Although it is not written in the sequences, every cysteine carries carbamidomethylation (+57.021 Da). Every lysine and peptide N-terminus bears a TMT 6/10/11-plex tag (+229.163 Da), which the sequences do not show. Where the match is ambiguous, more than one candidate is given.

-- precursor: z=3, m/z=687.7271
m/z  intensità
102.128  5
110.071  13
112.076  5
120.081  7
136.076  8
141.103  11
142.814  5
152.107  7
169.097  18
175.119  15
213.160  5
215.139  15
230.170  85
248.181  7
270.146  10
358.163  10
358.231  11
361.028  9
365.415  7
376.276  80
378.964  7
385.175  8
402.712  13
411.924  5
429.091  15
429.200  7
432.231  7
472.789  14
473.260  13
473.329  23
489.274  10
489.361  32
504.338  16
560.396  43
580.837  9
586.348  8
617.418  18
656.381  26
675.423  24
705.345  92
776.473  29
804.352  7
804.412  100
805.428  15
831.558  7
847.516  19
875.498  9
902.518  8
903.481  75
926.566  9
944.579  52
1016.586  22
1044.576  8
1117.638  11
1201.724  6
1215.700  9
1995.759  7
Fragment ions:
376.276: y1 +K
489.361: y2 +L
560.396: y3 +A
675.423: y4 +D
776.473: y5 +T
847.516: y6 +A
944.579: y7 +P
472.789: y7^2
358.231: b1 +Q
489.274: b2 +M
705.345: b4 +TD
804.412: b5 +V
903.481: b6 +V
926.566: y7-H2O
141.103: PA-CO internal
169.097: PA internal
213.160: VL internal
215.139: LT internal
270.146: TPA internal
385.175: PATD internal
230.170: whole tag
Rank 1: QMTDVVLTPATDALK (99%)
Modified residues: only the fixed ones | Elemental formula: C85[13C]8H159N19[15N]2O28S | Precursor error: +0.1 ppm | Matched intensity: 67% | Bonds covered: 12 of 14 | Protein: Nuclear pore complex protein Nup93 (Nup93, Q66HC5) | Residues: 229-243 | Species: Rattus norvegicus | Measured neutral mass: 2060.159 Da

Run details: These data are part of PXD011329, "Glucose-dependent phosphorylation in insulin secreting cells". Species: Rattus norvegicus. Recorded for this sample: strain: INS-1E; material: cell lysate; medium: Krebs-Ringer bicarbonate HEPES buffer; multiplexed conditions: high glucose 16.7 mM and low glucose 2.5 mM at 5, 30 and 60 min. Enzyme used for proteolysis: trypsin. Mass spectrometer used: LTQ Orbitrap Elite.